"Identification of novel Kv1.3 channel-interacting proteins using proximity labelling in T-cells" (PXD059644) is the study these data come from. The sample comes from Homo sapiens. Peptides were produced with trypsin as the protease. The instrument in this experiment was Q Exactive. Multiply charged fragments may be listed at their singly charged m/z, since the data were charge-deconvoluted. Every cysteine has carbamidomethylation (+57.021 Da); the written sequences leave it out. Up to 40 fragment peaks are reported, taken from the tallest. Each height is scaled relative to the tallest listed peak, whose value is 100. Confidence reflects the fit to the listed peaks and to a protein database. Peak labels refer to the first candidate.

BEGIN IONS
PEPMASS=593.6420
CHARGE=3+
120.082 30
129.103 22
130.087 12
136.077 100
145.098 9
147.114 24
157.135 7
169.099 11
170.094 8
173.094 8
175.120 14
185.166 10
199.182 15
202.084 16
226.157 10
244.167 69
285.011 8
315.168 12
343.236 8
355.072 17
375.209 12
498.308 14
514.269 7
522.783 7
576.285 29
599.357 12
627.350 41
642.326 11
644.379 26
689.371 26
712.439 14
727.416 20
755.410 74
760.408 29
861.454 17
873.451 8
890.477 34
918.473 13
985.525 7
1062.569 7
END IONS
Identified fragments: {"129.103": "y1-18", "130.087": "y1-17", "136.077": "Y immonium", "145.098": "TA-28 internal", "147.114": "y1", "173.094": "TA internal", "199.182": "a2", "202.084": "SN internal", "226.157": "y2-18", "244.167": "y2", "315.168": "LSN internal", "375.209": "y3", "498.308": "b4", "514.269": "IRDE internal", "576.285": "y5", "599.357": "a5", "627.350": "b5", "689.371": "y6", "727.416": "a6", "755.410": "b6", "760.408": "y7", "861.454": "y8", "890.477": "a7", "918.473": "b7"}
Match: IIRDEQYTALSNMPK
Confidence: 99%
Lower-ranked matches: none
Mods: none
Chemical formula: C77H127N21O25S
Precursor error: +0.5 ppm
Species: Homo sapiens
Precursor neutral mass: 1777.904 Da